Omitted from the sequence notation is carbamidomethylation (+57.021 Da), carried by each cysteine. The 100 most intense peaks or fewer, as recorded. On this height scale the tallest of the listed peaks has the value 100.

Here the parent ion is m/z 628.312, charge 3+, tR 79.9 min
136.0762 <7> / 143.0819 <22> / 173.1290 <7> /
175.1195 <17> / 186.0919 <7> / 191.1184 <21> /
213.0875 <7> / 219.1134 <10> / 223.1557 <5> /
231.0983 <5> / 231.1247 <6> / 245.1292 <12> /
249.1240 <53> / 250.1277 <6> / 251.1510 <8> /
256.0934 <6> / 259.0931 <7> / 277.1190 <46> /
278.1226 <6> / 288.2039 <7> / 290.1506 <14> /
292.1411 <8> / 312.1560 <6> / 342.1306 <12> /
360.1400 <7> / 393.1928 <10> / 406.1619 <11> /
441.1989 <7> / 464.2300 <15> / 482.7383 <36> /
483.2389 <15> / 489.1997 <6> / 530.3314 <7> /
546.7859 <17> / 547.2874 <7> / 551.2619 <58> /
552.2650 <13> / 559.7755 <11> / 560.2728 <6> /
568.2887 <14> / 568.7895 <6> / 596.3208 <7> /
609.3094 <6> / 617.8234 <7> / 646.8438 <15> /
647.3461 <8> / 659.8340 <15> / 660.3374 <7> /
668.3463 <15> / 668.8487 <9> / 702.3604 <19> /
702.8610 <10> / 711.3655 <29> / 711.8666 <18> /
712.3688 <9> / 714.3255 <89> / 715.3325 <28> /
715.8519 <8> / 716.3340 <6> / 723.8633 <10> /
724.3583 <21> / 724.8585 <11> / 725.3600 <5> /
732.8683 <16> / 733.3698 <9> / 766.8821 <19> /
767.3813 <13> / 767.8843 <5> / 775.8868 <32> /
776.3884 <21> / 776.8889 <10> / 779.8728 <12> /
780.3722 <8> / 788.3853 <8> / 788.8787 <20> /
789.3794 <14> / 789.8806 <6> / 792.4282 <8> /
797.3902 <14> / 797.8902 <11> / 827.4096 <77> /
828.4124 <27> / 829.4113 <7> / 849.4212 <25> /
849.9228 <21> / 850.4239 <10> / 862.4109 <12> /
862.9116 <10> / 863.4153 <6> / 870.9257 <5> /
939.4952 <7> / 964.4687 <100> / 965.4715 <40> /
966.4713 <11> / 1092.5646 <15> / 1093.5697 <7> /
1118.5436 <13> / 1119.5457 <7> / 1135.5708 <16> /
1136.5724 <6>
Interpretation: AAFEETVK(+43.01)HLYSASMR, high
Mods: carbamylation on K8 | Explained intensity: 72% | Backbone bonds with an ion: 13 of 15 | Source protein: DNA-directed RNA polymerase subunit Rpo1C (rpo1C, Q6LXI7) | Residues: 331-346 | Species: Methanococcus maripaludis
Ion assignments: 175.1195 y1, 393.1928 y3, 464.2300 y4, 551.2619 y5, 714.3255 y6, 827.4096 y7, 964.4687 y8, 482.7383 y8++, 1135.5708 y9, 568.2887 y9++, 617.8234 y10++, 668.3463 y11++, 732.8683 y12++, 797.3902 y13++, 870.9257 y14++, 143.0819 b2, 290.1506 b3, 1118.5436 y9-NH3, 559.7755 y9-NH3++, 609.3094 y10-NH3++, 659.8340 y11-NH3++, 723.8633 y12-H2O++, 724.3583 y12-NH3++, 788.3853 y13-H2O++, 788.8787 y13-NH3++, 862.4109 y14-NH3++, 191.1184 int(AF-CO), 213.0875 int(ET-H2O), 219.1134 int(AF), 223.1557 int(HL-CO), 231.0983 int(ET), 249.1240 int(FE-CO), 251.1510 int(HL), 259.0931 int(EE), 277.1190 int(FE), 342.1306 int(EET-H2O), 360.1400 int(EET), 406.1619 int(FEE), 136.0762 immonium Y, 250.1277 int(FE-CO) 13C, 278.1226 int(FE) 13C, 483.2389 y8++ 13C, 552.2650 y5 13C, 560.2728 y9-NH3++ 13C, 568.7895 y9++ 13C, 660.3374 y11-NH3++ 13C, 668.8487 y11++ 13C, 715.3325 y6 13C, 716.3340 y6 13C2, 724.8585 y12-NH3++ 13C, 725.3600 y12-NH3++ 13C2, 733.3698 y12++ 13C, 789.3794 y13-NH3++ 13C, 789.8806 y13-NH3++ 13C2, 797.8902 y13++ 13C, 828.4124 y7 13C, 829.4113 y7 13C2, 862.9116 y14-NH3++ 13C, 863.4153 y14-NH3++ 13C2, 965.4715 y8 13C, 966.4713 y8 13C2, 1119.5457 y9-NH3 13C, 1136.5724 y9 13C

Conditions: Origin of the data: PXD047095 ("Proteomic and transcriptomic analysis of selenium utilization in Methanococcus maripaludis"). Source species: Methanococcus maripaludis. Recorded for this sample: strain: JJ (DSM 2067); genome: CP026606; material: cells; medium: McSe medium. The enzyme used for digestion was trypsin. Instrument used: Q Exactive. Fragmentation used: HCD.